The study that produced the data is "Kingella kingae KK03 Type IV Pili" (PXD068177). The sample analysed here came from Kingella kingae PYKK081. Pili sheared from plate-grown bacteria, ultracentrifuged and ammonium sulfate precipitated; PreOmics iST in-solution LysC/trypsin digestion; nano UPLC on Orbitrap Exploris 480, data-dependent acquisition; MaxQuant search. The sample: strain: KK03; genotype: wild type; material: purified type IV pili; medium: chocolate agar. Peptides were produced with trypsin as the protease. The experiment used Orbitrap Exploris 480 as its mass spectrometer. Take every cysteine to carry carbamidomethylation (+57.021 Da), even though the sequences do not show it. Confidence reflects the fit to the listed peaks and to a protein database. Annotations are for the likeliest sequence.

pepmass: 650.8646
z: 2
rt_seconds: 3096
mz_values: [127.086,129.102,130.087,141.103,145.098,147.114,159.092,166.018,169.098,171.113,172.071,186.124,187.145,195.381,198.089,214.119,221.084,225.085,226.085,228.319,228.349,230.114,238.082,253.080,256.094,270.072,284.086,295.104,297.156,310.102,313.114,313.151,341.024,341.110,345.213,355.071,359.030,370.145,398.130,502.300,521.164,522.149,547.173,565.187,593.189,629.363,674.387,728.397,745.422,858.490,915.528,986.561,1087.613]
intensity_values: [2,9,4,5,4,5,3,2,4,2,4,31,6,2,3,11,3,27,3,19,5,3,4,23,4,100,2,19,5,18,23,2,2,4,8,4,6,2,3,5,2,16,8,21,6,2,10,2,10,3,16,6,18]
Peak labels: 147.114 is y1 +K; 502.300 is y4 +NQI; 674.387 is y6 +TA; 745.422 is y7 +A; 915.528 is y9 +GL; 986.561 is y10 +A; 1087.613 is y11 +T; 214.119 is b2 +NV; 728.397 is b8; 129.102 is y1-18; 130.087 is y1-17; 297.156 is b3-18; 186.124 is a2; 230.114 is int(TAG)
Possible identities:
  NVTAGLATANQIK (99%)
Modified residues: none
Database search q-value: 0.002
Neutral mass: 1299.715 Da
Order taken from the database: N1-V2, G5-L6, N10-I12